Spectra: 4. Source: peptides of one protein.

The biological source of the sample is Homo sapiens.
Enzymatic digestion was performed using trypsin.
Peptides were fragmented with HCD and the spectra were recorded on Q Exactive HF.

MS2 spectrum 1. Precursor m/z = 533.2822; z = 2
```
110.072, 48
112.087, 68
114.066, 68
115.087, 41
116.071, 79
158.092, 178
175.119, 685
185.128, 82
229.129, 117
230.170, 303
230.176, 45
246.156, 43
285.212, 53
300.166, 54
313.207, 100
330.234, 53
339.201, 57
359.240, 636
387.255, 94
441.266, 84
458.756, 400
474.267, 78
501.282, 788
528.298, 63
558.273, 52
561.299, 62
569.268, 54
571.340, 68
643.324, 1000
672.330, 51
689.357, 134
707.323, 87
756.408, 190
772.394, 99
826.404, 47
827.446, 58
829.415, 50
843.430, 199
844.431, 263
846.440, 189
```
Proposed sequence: (+229.16)-M(+15.99)QSDLAR - almost certain
Matched peaks: 112.087 R-NH3 immonium | 158.092 y1-NH3+ | 175.119 y1+ | 229.129 y2-NH3+ | 230.170 intact tag | 246.156 y2+ | 359.240 y3+ | 441.266 b2-CH4SO+ | 474.267 y4+ | 501.282 parent-CH4SO++ | 528.298 b3-CH4SO+ | 561.299 y5+ | 643.324 b4-CH4SO+ | 672.330 y6-NH3+ | 689.357 y6+ | 707.323 b4+ | 756.408 b5-CH4SO+ | 827.446 b6-CH4SO+

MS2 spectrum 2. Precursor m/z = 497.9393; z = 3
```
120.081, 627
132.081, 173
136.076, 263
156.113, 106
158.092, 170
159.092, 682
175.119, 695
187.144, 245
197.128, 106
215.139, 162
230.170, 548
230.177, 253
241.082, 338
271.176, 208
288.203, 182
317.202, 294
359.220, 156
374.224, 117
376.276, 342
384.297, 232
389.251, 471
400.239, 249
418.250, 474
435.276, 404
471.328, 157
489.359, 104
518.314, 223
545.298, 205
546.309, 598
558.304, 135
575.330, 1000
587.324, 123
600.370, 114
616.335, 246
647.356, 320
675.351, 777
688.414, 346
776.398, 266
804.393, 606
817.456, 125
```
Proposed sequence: (+229.16)-STQEEIWTLR - almost certain
Matched peaks: 158.092 y1-NH3+ | 159.092 W immonium | 175.119 y1+ | 187.144 internal-TL-CO | 197.128 internal-TL-H2O | 215.139 internal-TL | 230.170 intact tag | 271.176 y2-NH3+ | 288.203 y2+ | 317.202 b1+ | 389.251 y3+ | 400.239 b2-H2O+ | 418.250 b2+ | 518.314 a3+ | 546.309 b3+ | 558.304 y4-NH3+ | 575.330 y4+ | 647.356 a4+ | 675.351 b4+ | 688.414 y5+ | 776.398 a5+ | 804.393 b5+ | 817.456 y6+

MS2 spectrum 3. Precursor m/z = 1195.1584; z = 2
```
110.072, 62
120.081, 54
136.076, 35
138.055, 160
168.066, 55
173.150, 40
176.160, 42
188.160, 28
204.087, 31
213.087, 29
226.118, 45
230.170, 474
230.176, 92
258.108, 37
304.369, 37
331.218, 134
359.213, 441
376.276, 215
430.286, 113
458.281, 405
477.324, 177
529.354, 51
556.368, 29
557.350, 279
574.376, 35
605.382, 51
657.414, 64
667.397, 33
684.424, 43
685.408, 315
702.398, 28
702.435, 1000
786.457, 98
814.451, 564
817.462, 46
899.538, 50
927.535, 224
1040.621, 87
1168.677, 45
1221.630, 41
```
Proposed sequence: (+229.16)-EVVQEILQFQEDPQTK(+229.16) - almost certain
Matched peaks: 120.081 F immonium | 213.087 internal-DP | 226.118 internal-PQ | 230.170 intact tag | 258.108 internal-QE | 331.218 a1+ | 359.213 b1+ | 376.276 y1+ | 430.286 a2+ | 458.281 b2+ | 477.324 y2+ | 529.354 a3+ | 557.350 b3+ | 605.382 y3+ | 657.414 a4+ | 667.397 b4-H2O+ | 684.424 y4-H2O+ | 685.408 b4+ | 702.435 y4+ | 786.457 a5+ | 814.451 b5+ | 817.462 y5+ | 899.538 a6+ | 927.535 b6+ | 1040.621 b7+ | 1168.677 b8+ | 1221.630 y8+

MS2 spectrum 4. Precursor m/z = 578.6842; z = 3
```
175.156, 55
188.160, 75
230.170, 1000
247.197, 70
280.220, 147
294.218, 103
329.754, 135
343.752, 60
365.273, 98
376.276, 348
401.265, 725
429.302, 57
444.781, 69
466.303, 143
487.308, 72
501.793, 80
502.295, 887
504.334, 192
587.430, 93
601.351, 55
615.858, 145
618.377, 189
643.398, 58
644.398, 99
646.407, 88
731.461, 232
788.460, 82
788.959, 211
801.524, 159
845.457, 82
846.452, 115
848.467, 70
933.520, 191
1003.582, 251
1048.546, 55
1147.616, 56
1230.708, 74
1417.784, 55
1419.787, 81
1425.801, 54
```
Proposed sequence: (+229.16)-K(+229.16)VDSDLNQK(+229.16) - almost certain
Matched peaks: 230.170 intact tag | 294.218 b1++ | 343.752 b2++ | 376.276 y1+ | 401.265 b3++ | 444.781 b4++ | 487.308 y2-NH3+ | 502.295 b5++ | 504.334 y2+ | 587.430 b1+ | 601.351 y3-NH3+ | 615.858 b7++ | 618.377 y3+ | 731.461 y4+ | 801.524 b3+ | 933.520 y6+ | 1003.582 b5+ | 1048.546 y7+ | 1147.616 y8+ | 1230.708 b7+

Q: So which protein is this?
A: Periplakin (PPL, O60437).